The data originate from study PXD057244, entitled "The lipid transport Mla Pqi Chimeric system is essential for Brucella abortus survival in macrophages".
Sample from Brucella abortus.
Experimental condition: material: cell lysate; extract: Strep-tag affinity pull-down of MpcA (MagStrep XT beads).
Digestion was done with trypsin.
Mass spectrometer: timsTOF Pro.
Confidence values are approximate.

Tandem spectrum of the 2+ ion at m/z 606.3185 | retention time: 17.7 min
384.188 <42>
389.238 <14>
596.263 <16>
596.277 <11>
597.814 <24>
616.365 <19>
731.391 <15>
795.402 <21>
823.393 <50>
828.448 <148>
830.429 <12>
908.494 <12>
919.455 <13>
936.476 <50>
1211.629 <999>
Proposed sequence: [-17.0265]-QSGKPDNIIEK
ID confidence: high
Other candidates: none found
Elemental formula: C52H86N14O19
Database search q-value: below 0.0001
Observed mass: 1210.622 Da
Residues whose order the peaks leave open: Q1-K4, N7-I8, E10-K11
Fragment annotation: 384.188 -> b4, 389.238 -> y3, 596.263 -> b6, 616.365 -> y5, 731.391 -> y6, 795.402 -> a8, 823.393 -> b8, 828.448 -> y7, 919.455 -> b9-NH3, 936.476 -> b9, 1211.629 -> precursor